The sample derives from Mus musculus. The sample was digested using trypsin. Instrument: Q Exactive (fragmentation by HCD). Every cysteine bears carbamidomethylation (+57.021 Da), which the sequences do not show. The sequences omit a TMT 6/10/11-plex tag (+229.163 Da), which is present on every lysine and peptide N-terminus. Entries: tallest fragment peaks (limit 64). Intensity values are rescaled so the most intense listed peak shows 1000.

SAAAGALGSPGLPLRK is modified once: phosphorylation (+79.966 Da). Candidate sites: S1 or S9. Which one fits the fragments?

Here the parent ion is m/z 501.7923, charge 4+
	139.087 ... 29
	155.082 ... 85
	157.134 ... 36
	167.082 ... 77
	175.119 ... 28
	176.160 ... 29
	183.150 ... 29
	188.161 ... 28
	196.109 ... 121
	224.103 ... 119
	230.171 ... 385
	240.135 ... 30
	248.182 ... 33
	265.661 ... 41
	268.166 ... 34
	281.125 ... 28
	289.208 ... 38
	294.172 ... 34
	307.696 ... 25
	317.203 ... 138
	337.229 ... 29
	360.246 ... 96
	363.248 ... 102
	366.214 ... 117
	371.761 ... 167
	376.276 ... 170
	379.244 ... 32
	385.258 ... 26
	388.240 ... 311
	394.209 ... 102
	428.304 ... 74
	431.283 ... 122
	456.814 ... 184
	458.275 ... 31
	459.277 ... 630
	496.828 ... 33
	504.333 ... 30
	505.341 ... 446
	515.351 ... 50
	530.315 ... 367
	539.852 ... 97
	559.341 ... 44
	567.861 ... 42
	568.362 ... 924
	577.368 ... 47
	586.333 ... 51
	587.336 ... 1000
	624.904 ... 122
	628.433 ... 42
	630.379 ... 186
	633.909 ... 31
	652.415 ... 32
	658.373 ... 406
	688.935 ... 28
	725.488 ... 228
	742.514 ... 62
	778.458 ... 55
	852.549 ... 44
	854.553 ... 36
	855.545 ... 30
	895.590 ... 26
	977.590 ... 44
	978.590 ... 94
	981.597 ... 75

Localization to S9 is in line with b3 at 459.277, b5 at 587.336 and b6 at 658.373; localization to S1 is not. The site is S9, that is, SAAAGALGS[Phospho]PGLPLRK.

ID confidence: 99%
Fragment annotation:
  155.082 internal-PG
  230.171 intact tag
  268.166 internal-PGL
  289.208 a1
  317.203 b1
  337.229 y7^3
  360.246 a2
  363.248 y4-NH3^2
  371.761 y4^2
  376.276 y1
  388.240 b2
  428.304 y5^2
  431.283 a3
  456.814 y6^2
  459.277 b3
  496.828 y7-NH3^2
  505.341 y7^2
  515.351 y2-NH3
  530.315 b4
  539.852 y8-H3PO4^2
  559.341 a5
  568.362 y9-H3PO4^2
  587.336 b5
  624.904 y10-H3PO4^2
  628.433 y3-NH3
  630.379 a6
  658.373 b6
  688.935 y12-H3PO4^2
  725.488 y4-NH3
  742.514 y4
  895.590 y6-NH3